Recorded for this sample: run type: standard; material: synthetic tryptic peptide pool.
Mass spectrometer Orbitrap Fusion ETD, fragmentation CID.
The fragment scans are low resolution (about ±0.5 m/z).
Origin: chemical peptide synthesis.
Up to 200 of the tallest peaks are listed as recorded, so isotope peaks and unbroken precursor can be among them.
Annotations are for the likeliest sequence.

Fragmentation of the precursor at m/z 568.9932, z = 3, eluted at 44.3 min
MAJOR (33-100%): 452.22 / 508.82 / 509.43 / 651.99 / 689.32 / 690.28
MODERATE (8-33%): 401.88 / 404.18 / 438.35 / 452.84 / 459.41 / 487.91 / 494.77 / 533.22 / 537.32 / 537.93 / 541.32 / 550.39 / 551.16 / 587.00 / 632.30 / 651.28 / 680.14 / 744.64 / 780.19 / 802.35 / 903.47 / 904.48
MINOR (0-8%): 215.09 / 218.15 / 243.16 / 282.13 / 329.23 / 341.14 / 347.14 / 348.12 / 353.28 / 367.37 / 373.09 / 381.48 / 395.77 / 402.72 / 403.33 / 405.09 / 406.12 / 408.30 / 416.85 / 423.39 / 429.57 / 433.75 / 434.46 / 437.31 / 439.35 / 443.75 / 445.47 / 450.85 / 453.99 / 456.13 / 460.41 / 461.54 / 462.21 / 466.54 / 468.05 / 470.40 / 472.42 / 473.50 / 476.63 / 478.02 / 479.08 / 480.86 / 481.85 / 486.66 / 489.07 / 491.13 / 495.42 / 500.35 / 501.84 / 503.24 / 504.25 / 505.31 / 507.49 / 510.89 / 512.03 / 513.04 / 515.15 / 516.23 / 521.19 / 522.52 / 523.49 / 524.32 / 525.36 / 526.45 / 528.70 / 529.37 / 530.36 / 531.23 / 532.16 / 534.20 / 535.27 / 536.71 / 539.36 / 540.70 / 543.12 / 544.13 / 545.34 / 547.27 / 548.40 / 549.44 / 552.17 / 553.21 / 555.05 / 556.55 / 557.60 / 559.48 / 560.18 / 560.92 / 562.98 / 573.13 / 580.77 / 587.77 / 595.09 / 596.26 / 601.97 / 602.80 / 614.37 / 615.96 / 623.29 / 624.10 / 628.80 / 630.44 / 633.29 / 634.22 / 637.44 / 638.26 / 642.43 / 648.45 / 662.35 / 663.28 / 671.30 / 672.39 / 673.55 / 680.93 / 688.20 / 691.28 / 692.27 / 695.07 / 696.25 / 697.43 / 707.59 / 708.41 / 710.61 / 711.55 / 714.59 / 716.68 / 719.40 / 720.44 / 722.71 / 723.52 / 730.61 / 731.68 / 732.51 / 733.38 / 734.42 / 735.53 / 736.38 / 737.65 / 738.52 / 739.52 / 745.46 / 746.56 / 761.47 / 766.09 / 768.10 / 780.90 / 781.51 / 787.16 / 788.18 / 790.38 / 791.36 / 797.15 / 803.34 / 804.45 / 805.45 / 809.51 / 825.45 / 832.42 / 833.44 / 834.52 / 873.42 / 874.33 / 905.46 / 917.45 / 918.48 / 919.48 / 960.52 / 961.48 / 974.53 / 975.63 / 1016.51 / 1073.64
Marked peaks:
218.15: y2
347.14: y3
404.18: y4
533.22: y5
632.30: y6
689.32: y7
802.35: y8
401.88: y8 2+
873.42: y9
437.31: y9 2+
832.42: b8
416.85: b8 2+
903.47: b9
452.22: b9 2+
508.82: b10 2+
537.32: b11 2+
587.00: b12 2+
651.28: b13 2+
680.14: b14 2+
744.64: b15 2+
780.19: b16 2+
405.09: y4 M+1
534.20: y5 M+1
633.29: y6 M+1
690.28: y7 M+1
803.34: y8 M+1
833.44: b8 M+1
874.33: y9 M+1
904.48: b9 M+1
ID: IAHNIIAVALGVEGEAK, 99%
Error: +0.4 ppm
Matched intensity: 50%
Bonds covered: 9 of 16
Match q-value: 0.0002
Neutral mass: 1703.958 Da
Order not fixed by the main ion series: I1-V8